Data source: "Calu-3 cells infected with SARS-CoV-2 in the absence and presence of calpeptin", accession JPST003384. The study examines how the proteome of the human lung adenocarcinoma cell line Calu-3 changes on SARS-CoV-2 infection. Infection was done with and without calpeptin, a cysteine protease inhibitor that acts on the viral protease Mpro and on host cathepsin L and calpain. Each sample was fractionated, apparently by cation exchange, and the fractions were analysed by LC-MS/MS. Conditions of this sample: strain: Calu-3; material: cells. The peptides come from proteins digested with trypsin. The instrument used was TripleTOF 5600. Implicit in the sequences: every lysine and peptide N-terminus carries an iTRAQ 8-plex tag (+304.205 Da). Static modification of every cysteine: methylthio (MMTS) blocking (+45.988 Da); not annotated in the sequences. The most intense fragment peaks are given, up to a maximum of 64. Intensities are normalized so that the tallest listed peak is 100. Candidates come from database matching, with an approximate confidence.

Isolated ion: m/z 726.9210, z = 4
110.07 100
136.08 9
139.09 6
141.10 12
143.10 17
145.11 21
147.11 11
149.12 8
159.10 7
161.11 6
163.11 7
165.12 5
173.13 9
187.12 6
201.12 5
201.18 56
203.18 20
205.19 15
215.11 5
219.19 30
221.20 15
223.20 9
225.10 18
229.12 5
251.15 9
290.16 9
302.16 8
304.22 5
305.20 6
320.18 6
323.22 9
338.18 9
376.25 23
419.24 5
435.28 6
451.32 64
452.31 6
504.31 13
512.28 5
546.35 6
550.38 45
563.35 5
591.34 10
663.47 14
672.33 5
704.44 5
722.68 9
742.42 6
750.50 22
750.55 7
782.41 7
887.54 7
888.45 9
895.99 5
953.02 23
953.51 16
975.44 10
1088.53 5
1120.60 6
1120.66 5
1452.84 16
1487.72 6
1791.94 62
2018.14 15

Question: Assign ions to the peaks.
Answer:
ion	m/z
imm. H	110.07
y1	451.32
b14	1791.94
y2	550.38
b1	376.25
b15^2	953.02
y4	750.50
precursor^2	1452.84
b16	2018.14
y3	663.47
b2	504.31
b3	591.34
LH internal	251.15
precursor-NH3^4	722.68
b12^2	782.41
b8	1120.60
y5-H2O^2	435.28
a3	563.35

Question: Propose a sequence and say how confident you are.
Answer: AQSLLSTDREASIDILHSIVK - high

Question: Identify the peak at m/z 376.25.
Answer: The peak at m/z 376.25 is assigned to b1, which represents the first residue (A), charge 1+.